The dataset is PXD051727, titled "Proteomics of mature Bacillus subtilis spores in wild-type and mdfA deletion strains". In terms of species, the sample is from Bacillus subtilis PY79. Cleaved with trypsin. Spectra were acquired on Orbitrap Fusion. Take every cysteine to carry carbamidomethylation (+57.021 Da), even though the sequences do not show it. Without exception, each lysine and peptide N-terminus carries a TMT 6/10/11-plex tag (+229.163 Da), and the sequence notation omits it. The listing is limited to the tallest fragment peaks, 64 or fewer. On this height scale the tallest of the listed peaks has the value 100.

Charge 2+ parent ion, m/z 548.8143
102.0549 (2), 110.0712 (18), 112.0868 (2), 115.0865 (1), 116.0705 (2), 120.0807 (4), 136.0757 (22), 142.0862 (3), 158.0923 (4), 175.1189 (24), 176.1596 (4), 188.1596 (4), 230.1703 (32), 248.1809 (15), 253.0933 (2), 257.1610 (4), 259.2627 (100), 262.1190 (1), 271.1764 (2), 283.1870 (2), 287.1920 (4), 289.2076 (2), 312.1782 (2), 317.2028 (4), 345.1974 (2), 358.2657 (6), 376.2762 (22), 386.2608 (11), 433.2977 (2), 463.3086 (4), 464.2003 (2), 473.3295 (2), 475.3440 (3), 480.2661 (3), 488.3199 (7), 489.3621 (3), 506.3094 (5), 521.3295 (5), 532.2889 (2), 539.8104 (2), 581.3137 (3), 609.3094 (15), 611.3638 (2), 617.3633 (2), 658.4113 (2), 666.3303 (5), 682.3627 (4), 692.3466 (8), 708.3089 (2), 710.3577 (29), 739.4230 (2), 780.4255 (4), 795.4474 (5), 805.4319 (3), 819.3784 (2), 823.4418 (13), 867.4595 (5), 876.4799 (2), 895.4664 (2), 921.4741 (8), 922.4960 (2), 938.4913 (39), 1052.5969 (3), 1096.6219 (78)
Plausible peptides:
#1 SYETIVR | 99%
Calculated mass: 1095.6127 Da; Explained intensity: 47%; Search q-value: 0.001; Protein: Spore coat protein B (cotB, P07789); Position in protein: 364-370; Peptide ends: one end was not made by the enzyme; Order not fixed by the main ion series: none
Explained peaks:
- immonium E, 102.0549
- immonium R-NH3, 112.0868
- immonium Y, 136.0757
- y(1)-NH3, 158.0923
- y(1), 175.1189
- tag ion, 230.1703
- y(2)-NH3, 257.1610
- a(1), 289.2076
- b(1), 317.2028
- b(2), 480.2661
- y(4), 488.3199
- parent-H2O^2, 539.8104
- a(3), 581.3137
- b(3), 609.3094
- y(5), 617.3633
- a(4), 682.3627
- b(4)-H2O, 692.3466
- b(4), 710.3577
- y(6), 780.4255
- a(5), 795.4474
- b(5)-H2O, 805.4319
- b(5), 823.4418
- parent, 1096.6219